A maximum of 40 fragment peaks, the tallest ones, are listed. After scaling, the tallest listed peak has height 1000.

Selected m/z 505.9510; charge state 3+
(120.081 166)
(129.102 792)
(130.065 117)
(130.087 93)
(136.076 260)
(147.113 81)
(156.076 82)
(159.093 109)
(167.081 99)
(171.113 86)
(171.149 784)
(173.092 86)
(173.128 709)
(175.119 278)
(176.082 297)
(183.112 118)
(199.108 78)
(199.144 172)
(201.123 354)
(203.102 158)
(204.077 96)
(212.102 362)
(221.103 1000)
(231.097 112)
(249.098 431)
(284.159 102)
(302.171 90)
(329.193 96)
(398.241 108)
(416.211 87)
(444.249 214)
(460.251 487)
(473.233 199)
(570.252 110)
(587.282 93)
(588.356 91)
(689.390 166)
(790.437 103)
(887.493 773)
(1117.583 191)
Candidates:
#1 VVTVTEPTTKPTSR, 99%
PTMs: none
Molecular formula: C65H114N18O23
Mass error: +0.5 ppm
Share of listed intensity explained: 35%
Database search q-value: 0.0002
Order taken from the database: T3-V4, T5-E6, P11-S13
Peak identities: y1 (175.119), y4 (460.251), y5 (588.356), y6 (689.390), y7 (790.437), y8 (887.493), y8^2 (444.249), y10 (1117.583), b2 (199.144), a2 (171.149), internal TVT-18 (284.159), internal TVT (302.171)

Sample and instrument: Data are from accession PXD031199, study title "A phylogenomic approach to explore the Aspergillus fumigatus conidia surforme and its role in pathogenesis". Sample details: material: conidial surface peptides (trypsin shaving); medium: potato dextrose agar. Protease used: trypsin. MS instrument: Q Exactive HF.